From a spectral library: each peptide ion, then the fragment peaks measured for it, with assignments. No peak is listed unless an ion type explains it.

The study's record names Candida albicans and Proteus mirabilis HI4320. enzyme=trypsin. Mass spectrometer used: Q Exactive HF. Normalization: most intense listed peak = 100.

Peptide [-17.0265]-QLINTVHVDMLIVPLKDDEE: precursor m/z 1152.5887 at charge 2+
-----
> 183.149;23 [int. PL-CO]
> 197.128;8 [a2]
> 198.088;9 [int. NT-H2O]
> 209.139;9 [int. VH-CO]
> 211.144;20 [int. PL]
> 216.098;12 [int. NT]
> 228.134;8 [int. IN]
> 237.134;9 [int. VH]
> 242.186;10 [int. LK]
> 244.131;6 [int. KD]
> 310.212;7 [a3]
> 339.240;32 [int. PLK]
> 352.161;9 [int. HVD]
> 359.159;12 [int. KDD]
> 360.158;11 [int. DML]
> 454.267;23 [int. PLKD]
> 473.242;6 [int. DMLI]
> 483.203;10 [int. HVDM]
> 535.288;51 [b5-H2O]
> 553.299;28 [b5]
> 569.295;26 [int. PLKDD]
> 634.356;19 [b6-H2O]
> 635.254;48 [y5]
> 698.334;25 [int. PLKDDE]
> 748.341;11 [y6]
> 789.426;43 [b7]
> 827.389;12 [y7-H2O]
> 845.388;100 [y7]
> 888.497;23 [b8]
> 944.454;20 [y8]
> 1003.527;23 [b9]
> 1134.565;35 [b10]
> 1247.647;43 [b11]
> 1360.730;35 [b12]
> 1459.791;19 [b13]
-----
Conf.: high, 99%

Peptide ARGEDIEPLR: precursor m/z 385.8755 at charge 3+
-----
> 158.092;9 [y1-NH3]
> 175.119;60 [y1]
> 183.149;11 [int. PL-CO]
> 193.132;3 [y3++]
> 211.119;13 [b2-NH3]
> 211.142;4 [int. PL]
> 228.146;4 [b2]
> 268.142;3 [b3-NH3]
> 271.175;6 [y2-NH3]
> 288.202;9 [y2]
> 367.246;5 [y3-H2O]
> 368.231;8 [y3-NH3]
> 414.207;10 [b4]
> 496.285;11 [y4-H2O]
> 511.226;3 [b5-H2O]
> 512.212;3 [b5-NH3]
> 514.298;10 [y4]
> 529.236;100 [b5]
> 642.320;13 [b6]
-----
Conf.: high, 99%

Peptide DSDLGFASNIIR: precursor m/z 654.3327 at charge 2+
-----
> 120.081;61 [imm. F]
> 141.066;8 [int. AS-H2O]
> 159.077;17 [int. AS]
> 175.072;16 [a2]
> 175.119;59 [y1]
> 185.056;60 [b2-H2O]
> 201.123;37 [int. DL-CO]
> 203.067;16 [b2]
> 229.118;10 [int. DL]
> 271.175;10 [y2-NH3]
> 276.135;8 [int. GFA]
> 286.140;13 [int. DLG]
> 288.202;9 [y2]
> 300.083;59 [b3-H2O]
> 318.093;37 [b3]
> 470.197;7 [b5-H2O]
> 515.325;8 [y4]
> 602.365;32 [y5]
> 673.402;49 [y6]
> 820.464;26 [y7]
> 877.491;100 [y8]
> 990.566;11 [y9]
-----
Conf.: high, 99%